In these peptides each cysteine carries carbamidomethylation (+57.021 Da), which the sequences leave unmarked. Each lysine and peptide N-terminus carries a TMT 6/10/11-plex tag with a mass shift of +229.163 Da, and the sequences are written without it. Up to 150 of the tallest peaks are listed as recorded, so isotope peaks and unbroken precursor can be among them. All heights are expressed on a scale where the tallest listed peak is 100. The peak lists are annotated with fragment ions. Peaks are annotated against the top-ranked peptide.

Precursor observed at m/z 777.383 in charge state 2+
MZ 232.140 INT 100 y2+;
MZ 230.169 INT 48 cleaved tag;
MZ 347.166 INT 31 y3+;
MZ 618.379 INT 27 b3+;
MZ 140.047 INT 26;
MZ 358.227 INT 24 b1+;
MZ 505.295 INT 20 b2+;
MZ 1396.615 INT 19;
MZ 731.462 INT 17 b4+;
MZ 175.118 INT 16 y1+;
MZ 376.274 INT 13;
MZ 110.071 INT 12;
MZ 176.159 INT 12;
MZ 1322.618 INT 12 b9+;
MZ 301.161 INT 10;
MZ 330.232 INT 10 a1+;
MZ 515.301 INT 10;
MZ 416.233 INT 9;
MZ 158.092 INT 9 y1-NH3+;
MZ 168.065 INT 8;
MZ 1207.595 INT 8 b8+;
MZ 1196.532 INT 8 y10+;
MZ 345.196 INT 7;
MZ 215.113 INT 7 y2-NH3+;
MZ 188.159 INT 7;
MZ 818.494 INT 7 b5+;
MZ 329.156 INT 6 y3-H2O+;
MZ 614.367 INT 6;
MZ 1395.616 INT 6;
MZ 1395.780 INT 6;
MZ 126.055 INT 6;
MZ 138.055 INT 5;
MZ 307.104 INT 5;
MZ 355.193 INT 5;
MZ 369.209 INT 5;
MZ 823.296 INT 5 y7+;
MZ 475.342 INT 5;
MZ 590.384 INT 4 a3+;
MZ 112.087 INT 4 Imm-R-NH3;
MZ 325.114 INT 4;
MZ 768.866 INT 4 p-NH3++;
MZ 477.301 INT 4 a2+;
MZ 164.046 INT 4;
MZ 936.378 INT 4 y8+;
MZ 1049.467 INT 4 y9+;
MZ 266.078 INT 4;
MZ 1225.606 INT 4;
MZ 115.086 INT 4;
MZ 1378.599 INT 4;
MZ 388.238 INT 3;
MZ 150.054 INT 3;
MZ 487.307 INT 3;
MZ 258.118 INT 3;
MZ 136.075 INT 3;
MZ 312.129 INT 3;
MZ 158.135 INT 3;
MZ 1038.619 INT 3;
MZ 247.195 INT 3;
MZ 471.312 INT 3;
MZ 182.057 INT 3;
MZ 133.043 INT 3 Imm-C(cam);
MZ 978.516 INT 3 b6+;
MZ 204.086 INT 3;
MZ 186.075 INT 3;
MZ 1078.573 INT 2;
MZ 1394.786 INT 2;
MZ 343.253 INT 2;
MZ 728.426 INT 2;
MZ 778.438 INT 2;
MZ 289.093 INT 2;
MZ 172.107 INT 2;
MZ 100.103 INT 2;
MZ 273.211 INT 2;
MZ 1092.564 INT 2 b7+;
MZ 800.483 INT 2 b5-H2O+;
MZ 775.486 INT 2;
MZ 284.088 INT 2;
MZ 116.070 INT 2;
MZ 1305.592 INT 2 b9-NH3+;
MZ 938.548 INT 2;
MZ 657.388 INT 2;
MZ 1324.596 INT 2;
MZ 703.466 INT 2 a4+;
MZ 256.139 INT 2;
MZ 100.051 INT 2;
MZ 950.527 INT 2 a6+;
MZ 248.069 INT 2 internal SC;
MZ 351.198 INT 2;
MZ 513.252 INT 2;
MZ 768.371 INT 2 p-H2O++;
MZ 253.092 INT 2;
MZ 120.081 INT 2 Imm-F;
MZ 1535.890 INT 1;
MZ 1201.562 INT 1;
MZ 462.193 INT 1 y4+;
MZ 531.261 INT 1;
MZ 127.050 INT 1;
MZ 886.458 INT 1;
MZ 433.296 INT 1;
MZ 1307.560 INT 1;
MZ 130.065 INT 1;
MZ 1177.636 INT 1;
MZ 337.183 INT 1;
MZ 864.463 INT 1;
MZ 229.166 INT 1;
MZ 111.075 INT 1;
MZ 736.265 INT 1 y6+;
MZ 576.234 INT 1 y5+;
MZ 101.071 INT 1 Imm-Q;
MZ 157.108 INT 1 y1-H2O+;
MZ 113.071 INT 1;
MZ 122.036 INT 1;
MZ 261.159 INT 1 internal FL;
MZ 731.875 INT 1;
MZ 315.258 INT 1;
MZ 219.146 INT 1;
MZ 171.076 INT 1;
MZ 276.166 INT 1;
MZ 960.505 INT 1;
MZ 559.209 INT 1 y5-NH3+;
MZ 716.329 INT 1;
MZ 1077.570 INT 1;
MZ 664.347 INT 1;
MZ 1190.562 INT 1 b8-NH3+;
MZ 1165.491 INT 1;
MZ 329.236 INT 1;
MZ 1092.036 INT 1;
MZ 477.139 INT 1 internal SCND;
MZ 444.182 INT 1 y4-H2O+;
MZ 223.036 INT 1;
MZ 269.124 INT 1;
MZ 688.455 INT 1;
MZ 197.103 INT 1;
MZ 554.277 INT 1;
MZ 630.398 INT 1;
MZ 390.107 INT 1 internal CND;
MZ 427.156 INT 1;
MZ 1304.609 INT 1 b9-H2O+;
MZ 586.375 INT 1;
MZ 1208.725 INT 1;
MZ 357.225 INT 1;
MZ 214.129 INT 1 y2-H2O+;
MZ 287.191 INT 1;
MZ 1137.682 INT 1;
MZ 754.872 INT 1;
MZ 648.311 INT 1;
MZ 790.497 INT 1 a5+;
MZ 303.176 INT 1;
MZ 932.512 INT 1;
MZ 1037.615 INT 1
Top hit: QFLLSCNDN[+0.9840]GR (prob. 0.99)
PTMs: deamidation on N9 | Chemical formula: C62[13C]4H105N18[15N]O22S | Calculated monoisotopic mass: 1552.7507 Da | Share of listed intensity explained: 56% | Bond coverage: 10 of 10 | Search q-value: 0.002 | Taxon: Nematostella vectensis | Residues the ladder does not order: none

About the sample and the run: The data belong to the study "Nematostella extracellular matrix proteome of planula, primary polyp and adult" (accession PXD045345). The sample analysed here came from Nematostella vectensis. Sample conditions: material: decellularized mesoglea (extracellular matrix). Proteolysis: trypsin. The instrument was Q Exactive.